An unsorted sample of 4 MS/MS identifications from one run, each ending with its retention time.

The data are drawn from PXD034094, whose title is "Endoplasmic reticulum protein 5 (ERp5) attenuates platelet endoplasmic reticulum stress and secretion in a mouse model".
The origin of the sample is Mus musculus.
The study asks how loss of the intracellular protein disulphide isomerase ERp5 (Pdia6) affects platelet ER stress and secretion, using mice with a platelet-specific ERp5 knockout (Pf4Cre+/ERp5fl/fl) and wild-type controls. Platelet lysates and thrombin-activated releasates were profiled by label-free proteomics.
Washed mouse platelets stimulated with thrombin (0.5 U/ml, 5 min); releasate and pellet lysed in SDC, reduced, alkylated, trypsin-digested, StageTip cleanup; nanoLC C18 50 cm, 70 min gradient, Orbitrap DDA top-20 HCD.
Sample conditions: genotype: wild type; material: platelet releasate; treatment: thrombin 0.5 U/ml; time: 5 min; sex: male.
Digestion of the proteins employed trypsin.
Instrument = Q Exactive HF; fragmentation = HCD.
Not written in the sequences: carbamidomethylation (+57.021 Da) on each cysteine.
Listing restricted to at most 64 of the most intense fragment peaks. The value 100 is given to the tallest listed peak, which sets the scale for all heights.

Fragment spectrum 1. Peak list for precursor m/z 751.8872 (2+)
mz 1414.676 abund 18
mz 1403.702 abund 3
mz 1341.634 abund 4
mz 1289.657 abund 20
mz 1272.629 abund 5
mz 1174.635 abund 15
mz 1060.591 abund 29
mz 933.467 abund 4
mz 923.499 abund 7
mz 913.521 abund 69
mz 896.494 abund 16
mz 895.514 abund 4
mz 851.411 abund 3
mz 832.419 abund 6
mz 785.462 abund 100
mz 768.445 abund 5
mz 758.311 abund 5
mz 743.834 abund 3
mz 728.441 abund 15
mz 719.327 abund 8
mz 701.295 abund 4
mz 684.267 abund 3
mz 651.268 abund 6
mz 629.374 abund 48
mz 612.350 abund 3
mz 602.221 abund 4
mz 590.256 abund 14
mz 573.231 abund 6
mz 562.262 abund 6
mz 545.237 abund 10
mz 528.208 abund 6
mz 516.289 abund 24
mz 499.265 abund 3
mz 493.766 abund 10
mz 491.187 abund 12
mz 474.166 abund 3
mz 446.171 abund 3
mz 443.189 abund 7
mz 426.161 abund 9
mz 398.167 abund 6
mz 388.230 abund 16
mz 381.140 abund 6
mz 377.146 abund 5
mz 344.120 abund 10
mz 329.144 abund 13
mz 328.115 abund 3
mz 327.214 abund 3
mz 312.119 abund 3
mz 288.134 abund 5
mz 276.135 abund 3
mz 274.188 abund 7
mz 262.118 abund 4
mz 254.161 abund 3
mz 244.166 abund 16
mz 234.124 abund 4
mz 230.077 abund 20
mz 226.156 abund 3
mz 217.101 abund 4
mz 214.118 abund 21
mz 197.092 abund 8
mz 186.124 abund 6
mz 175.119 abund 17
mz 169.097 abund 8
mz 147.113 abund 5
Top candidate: VNDNFQGVLQNVR
Certainty: secure, 99%
Ions assigned: y1 = 175.12, y2 = 274.19, y3 = 388.23, y4 = 516.29, y5 = 629.37, y6 = 728.44, y7 = 785.46, y8 = 913.52, y9 = 1060.59, y10 = 1174.64, y11 = 1289.66, y12 = 1403.70, b2 = 214.12, b3 = 329.14, b4 = 443.19, b5 = 590.26, y4-NH3 = 499.27, y5-NH3 = 612.35, y8-NH3 = 896.49, y11-NH3 = 1272.63, b2-NH3 = 197.09, b3-NH3 = 312.12, b4-NH3 = 426.16, b5-NH3 = 573.23, b6-NH3 = 701.30, b7-NH3 = 758.31, a2 = 186.12, a5 = 562.26, internal-ND = 230.08, internal-NF-CO = 234.12, internal-NF = 262.12, internal-FQ = 276.14, internal-NDN = 344.12, internal-DNF = 377.15, internal-NDNF = 491.19
Eluted at 53.1 min

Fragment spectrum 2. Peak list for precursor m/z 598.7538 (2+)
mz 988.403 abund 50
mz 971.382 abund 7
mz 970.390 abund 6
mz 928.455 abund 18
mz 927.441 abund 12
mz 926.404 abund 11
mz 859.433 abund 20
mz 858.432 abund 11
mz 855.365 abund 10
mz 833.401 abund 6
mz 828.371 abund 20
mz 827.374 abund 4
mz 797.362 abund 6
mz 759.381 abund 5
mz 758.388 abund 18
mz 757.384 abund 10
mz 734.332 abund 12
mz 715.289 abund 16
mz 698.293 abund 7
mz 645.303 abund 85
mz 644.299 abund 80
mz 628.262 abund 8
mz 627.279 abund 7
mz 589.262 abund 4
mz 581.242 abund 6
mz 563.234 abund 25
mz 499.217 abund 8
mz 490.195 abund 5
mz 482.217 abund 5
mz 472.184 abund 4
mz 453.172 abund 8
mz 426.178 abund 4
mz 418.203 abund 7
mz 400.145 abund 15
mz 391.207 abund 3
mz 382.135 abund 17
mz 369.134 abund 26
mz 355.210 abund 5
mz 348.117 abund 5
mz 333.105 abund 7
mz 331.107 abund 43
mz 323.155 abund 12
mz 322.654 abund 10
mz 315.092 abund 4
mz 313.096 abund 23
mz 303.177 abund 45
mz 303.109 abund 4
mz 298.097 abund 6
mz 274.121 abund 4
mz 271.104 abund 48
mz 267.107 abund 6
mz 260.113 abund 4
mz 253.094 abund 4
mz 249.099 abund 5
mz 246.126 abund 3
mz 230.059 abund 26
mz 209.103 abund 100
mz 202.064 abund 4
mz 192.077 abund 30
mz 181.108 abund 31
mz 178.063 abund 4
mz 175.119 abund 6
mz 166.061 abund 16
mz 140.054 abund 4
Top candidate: AHCLSEVEHD
Certainty: secure, 99%
Ions assigned: y2 = 271.10, y3 = 400.15, y4 = 499.22, y5 = 628.26, y6 = 715.29, y7 = 828.37, y8 = 988.40, y9 2+ = 563.23, b2 = 209.10, b3 = 369.13, b4 = 482.22, b6 = 698.29, b7 = 797.36, b8 = 926.40, y2-H2O = 253.09, y3-H2O = 382.14, y8-H2O = 970.39, a2 = 181.11, internal-CLSE = 490.20
Eluted at 26.8 min

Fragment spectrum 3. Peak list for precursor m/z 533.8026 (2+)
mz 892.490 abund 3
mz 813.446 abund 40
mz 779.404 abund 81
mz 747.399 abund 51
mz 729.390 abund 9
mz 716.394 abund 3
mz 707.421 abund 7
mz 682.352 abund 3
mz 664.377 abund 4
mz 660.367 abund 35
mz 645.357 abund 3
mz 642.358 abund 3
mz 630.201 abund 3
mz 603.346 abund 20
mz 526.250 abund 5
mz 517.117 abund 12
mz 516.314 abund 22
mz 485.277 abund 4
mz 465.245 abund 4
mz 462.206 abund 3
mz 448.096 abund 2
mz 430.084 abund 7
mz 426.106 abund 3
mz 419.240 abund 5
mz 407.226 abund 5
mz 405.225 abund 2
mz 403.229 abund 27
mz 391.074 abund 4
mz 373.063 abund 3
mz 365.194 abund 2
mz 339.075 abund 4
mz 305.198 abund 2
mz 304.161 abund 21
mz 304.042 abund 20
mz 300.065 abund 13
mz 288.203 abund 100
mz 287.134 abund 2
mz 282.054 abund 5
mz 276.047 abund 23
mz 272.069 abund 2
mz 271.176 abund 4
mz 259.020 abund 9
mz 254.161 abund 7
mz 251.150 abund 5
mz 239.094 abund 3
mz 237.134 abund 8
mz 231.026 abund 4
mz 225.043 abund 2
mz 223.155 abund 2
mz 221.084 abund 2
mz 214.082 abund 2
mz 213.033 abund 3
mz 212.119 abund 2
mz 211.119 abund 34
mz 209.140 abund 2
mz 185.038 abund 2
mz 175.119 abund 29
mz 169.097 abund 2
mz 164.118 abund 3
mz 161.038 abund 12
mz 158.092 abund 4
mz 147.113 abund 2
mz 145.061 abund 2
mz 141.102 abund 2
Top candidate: (+26)-ARPALEDLR
Certainty: probable, 85%
Ions assigned: y1 = 175.12, y2 = 288.20, y3 = 403.23, y5 = 645.36, y6 = 716.39, y7 = 813.45, y7 2+ = 407.23, y8 2+ = 485.28, b2 = 254.16, b6 = 664.38, b7 = 779.40, b8 = 892.49, y1-NH3 = 158.09, y2-NH3 = 271.18, b2-NH3 = 237.13, b4-NH3 = 405.23, internal-PA-CO = 141.10, internal-PA = 169.10, internal-PALED = 526.25
Eluted at 40.5 min

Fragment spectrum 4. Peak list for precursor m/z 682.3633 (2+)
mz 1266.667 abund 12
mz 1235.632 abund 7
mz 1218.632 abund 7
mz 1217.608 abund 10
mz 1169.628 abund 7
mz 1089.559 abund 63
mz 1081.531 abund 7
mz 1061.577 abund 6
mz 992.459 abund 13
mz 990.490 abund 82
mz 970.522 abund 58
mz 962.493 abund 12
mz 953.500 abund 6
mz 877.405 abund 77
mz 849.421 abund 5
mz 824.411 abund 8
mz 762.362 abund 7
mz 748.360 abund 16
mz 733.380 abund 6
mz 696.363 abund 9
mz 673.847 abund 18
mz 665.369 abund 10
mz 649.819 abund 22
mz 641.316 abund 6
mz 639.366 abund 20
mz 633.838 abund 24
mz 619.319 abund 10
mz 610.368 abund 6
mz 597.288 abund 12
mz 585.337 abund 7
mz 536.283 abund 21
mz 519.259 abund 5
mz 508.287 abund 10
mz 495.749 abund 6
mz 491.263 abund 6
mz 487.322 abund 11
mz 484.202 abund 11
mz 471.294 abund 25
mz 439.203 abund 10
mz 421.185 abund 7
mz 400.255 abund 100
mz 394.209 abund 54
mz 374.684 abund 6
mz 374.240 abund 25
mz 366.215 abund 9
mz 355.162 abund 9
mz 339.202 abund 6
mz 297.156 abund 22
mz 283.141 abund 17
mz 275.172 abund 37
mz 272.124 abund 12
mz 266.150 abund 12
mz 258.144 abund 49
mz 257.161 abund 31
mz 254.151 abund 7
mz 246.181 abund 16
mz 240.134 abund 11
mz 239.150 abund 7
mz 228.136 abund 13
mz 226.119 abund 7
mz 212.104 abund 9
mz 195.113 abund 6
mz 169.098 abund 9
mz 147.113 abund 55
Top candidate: PPAQPQEEIVQK
Certainty: secure, 99%
Ions assigned: y1 = 147.11, y2 = 275.17, y3 = 374.24, y4 = 487.32, y8 = 970.52, y11 = 1266.67, y11 2+ = 633.84, b2 = 195.11, b3 = 266.15, b4 = 394.21, b5 = 491.26, b6 = 619.32, b7 = 748.36, b8 = 877.41, b9 = 990.49, b10 = 1089.56, b11 = 1217.61, y2-H2O = 257.16, y2-NH3 = 258.14, y8-NH3 = 953.50, a4 = 366.22, a9 = 962.49, p-NH3 2+ = 673.85, internal-PA = 169.10, internal-QP = 226.12, internal-VQ = 228.14, internal-PAQ = 297.16, internal-PQE = 355.16, internal-PQEE = 484.20, internal-PQEEI = 597.29
Eluted at 35.8 min